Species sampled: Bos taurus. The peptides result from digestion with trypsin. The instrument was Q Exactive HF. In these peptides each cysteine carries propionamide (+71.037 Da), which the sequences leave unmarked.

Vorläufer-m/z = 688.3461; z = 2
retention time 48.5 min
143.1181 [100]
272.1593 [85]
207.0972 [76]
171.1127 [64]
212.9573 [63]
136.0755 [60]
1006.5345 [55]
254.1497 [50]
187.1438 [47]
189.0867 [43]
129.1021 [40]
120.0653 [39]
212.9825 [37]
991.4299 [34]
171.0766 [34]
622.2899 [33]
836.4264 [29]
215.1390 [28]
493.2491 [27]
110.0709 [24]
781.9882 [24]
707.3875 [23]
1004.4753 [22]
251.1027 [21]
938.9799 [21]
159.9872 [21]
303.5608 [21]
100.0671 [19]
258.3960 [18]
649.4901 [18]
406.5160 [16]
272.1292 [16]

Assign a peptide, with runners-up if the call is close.
GITINAAHVEYST - firm

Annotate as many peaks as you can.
[(110.0709, "immonium H"), (120.0653, "y1"), (136.0755, "immonium Y"), (143.1181, "a2"), (171.1127, "b2"), (187.1438, "IT-CO internal"), (189.0867, "y2-H2O"), (207.0972, "y2"), (215.1390, "IT internal"), (251.1027, "YS internal"), (254.1497, "b3-H2O"), (272.1593, "b3"), (1006.5345, "b10")]

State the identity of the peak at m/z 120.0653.
The signal at m/z 120.0653 is annotated y1: the last residue (T), charge 1+.

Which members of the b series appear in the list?
b2, b3 and b10.